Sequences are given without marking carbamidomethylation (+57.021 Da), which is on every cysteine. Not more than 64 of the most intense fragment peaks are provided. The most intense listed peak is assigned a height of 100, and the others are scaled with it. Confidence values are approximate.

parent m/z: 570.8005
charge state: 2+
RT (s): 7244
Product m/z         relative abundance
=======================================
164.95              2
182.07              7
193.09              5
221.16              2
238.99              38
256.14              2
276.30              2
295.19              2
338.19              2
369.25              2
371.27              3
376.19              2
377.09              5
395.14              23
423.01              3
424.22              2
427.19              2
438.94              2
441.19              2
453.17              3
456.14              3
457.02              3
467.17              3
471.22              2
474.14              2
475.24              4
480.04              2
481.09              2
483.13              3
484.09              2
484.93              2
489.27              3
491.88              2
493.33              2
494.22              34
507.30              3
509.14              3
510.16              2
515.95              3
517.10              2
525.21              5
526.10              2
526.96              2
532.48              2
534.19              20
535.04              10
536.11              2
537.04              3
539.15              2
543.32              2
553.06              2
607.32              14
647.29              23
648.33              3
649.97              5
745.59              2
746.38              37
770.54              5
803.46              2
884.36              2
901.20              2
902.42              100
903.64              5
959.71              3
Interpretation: ALADYLVGVGY
Assignment confidence: 0.99
Formula: C54H81N11O16
Monoisotopic mass: 1139.5863 Da
Precursor mass error: +0.2 ppm
Intensity explained: 71%
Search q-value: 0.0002
Source protein: Profilin (cdc3, P39825)
Position in protein: 117-127
Organism: Schizosaccharomyces pombe
Observed mass: 1139.586 Da
Residues whose order the peaks leave open: A1-A3
Peak annotations:
182.07  y1
238.99  y2
256.14  b3
371.27  b4
377.09  y4-H2O
395.14  y4
494.22  y5
534.19  b5
607.32  y6
647.29  b6
648.33  b6 isotope
746.38  b7
803.46  b8
884.36  b9-H2O
902.42  b9

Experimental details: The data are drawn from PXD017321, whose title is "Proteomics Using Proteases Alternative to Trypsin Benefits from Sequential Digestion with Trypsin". In terms of species, the sample is from Schizosaccharomyces pombe OY26. The sample: strain: oy26; material: whole cell lysate; extract: in-gel digest with GluC. The digest was prepared with Glu-C. Fragmentation by CID; spectra measured on LTQ Orbitrap Elite. Fragment m/z values are accurate only to about 0.5.